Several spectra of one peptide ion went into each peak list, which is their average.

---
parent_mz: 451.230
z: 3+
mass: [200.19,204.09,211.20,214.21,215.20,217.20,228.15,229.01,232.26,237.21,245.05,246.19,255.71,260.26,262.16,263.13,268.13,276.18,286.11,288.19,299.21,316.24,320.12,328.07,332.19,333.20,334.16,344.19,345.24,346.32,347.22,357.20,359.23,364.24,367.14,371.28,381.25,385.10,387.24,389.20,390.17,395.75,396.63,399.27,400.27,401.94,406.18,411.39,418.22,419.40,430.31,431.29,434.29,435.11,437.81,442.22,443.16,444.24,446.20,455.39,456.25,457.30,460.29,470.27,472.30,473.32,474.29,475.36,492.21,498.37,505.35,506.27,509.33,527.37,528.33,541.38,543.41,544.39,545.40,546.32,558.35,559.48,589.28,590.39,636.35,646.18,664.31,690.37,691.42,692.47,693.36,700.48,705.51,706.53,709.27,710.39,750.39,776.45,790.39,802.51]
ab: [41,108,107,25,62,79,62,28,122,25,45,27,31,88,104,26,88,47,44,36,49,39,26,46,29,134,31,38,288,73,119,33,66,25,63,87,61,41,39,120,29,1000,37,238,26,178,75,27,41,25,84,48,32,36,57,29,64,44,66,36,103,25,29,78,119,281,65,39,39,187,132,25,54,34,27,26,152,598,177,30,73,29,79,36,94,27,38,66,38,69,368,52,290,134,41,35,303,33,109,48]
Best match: FNAFGDGVAQLGR
Certainty: confident
Lower-ranked matches: none
Modified residues: none
Molecular formula: C60H90N18O18
Matched intensity: 37%
From protein: Putative acyl-CoA thioester hydrolase YbhC (ybhC, P46130)
Protein positions: 333-345
Organism: Escherichia coli
Order not fixed by the main ion series: F1-N2, F4-D6, G12-R13
Peak identities: {"395.75": "b8-H2O++", "544.39": "y5+", "345.24": "y3+", "473.32": "y4+", "399.27": "y8-H2O++", "545.40": "y5+ isotope", "333.20": "b3+", "232.26": "y2+", "790.39": "b8-H2O+", "262.16": "b2+", "456.25": "y4-NH3+", "474.29": "y4+ isotope", "700.48": "y7+", "709.27": "b7+", "457.30": "y4-NH3+ isotope"}

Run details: Material from Escherichia coli was analysed. Fragmentation was done with HCD. Fragment tolerance: 0.5 m/z.